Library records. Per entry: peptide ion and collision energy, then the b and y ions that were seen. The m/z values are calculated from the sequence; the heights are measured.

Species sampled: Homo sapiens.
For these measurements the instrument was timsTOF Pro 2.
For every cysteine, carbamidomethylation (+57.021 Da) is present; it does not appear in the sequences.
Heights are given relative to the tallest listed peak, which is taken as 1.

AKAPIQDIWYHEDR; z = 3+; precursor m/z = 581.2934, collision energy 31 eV
m/z = 271.176 rel = 0.309 label = b3
m/z = 360.159 rel = 0.297 label = y5^2+
m/z = 419.188 rel = 0.423 label = y3
m/z = 556.247 rel = 0.663 label = y4
m/z = 567.254 rel = 0.503 label = y8^2+
m/z = 593.816 rel = 0.457 label = b10^2+
m/z = 631.283 rel = 0.469 label = y9^2+
m/z = 687.826 rel = 0.543 label = y10^2+
m/z = 719.311 rel = 0.371 label = y5
m/z = 724.399 rel = 0.383 label = b7
m/z = 736.352 rel = 1.000 label = y11^2+
m/z = 771.870 rel = 0.794 label = y12^2+
m/z = 837.483 rel = 0.177 label = b8
m/z = 905.390 rel = 0.406 label = y6
m/z = 1018.474 rel = 0.303 label = y7
m/z = 1023.562 rel = 0.292 label = b9
m/z = 1133.501 rel = 0.326 label = y8
m/z = 1261.560 rel = 0.314 label = y9
m/z = 1374.644 rel = 0.292 label = y10

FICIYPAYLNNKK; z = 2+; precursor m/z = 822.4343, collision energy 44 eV
m/z = 389.251 rel = 0.971 label = y3
m/z = 421.190 rel = 1.000 label = b3
m/z = 534.274 rel = 0.428 label = b4
m/z = 850.478 rel = 0.471 label = y7
m/z = 947.531 rel = 0.486 label = y8
m/z = 1110.594 rel = 0.886 label = y9
m/z = 1223.678 rel = 0.471 label = y10
m/z = 1383.709 rel = 0.643 label = y11

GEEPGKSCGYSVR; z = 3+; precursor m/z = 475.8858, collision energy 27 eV
m/z = 175.119 rel = 0.073 label = y1
m/z = 274.187 rel = 0.537 label = y2
m/z = 361.219 rel = 0.447 label = y3
m/z = 507.245 rel = 0.854 label = y9^2+
m/z = 524.283 rel = 0.146 label = y4
m/z = 555.772 rel = 0.984 label = y10^2+
m/z = 581.304 rel = 0.366 label = y5
m/z = 620.293 rel = 1.000 label = y11^2+
m/z = 685.315 rel = 0.610 label = b7
m/z = 741.335 rel = 0.512 label = y6
m/z = 828.367 rel = 0.415 label = y7
m/z = 845.346 rel = 0.821 label = b8
m/z = 956.462 rel = 0.683 label = y8
m/z = 1013.483 rel = 0.406 label = y9

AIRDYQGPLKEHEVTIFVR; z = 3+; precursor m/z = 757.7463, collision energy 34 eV
m/z = 635.388 rel = 0.415 label = y5
m/z = 636.341 rel = 0.627 label = b11^2+
m/z = 734.456 rel = 0.192 label = y6
m/z = 769.392 rel = 1.000 label = b13^2+
m/z = 804.400 rel = 0.989 label = b7
m/z = 818.926 rel = 0.468 label = b14^2+
m/z = 863.499 rel = 0.383 label = y7
m/z = 908.491 rel = 0.585 label = y15^2+
m/z = 925.992 rel = 0.904 label = b16^2+
m/z = 1000.557 rel = 0.404 label = y8
m/z = 1014.537 rel = 0.734 label = b9
m/z = 1129.600 rel = 0.660 label = y9
m/z = 1142.632 rel = 0.649 label = b10
m/z = 1271.674 rel = 0.596 label = b11

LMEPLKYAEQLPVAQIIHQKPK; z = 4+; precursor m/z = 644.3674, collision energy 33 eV
m/z = 244.166 rel = 0.681 label = y2
m/z = 372.261 rel = 0.337 label = y3
m/z = 374.174 rel = 0.428 label = b3
m/z = 496.306 rel = 0.488 label = y8^2+
m/z = 500.319 rel = 0.235 label = y4
m/z = 531.825 rel = 1.000 label = y9^2+
m/z = 584.311 rel = 0.139 label = b5
m/z = 602.308 rel = 0.584 label = b10^2+
m/z = 629.885 rel = 0.789 label = y11^2+
m/z = 637.378 rel = 0.145 label = y5
m/z = 686.427 rel = 0.506 label = y12^2+
m/z = 707.376 rel = 0.603 label = b12^2+
m/z = 712.406 rel = 0.355 label = b6
m/z = 750.456 rel = 0.392 label = y13^2+
m/z = 750.462 rel = 0.452 label = y6
m/z = 850.496 rel = 0.440 label = y15^2+
m/z = 863.546 rel = 0.410 label = y7
m/z = 946.507 rel = 0.385 label = b8
m/z = 991.605 rel = 0.217 label = y8
m/z = 1062.642 rel = 0.416 label = y9
m/z = 1161.710 rel = 0.223 label = y10
m/z = 1203.608 rel = 0.542 label = b10
m/z = 1258.763 rel = 0.729 label = y11
m/z = 1316.692 rel = 0.120 label = b11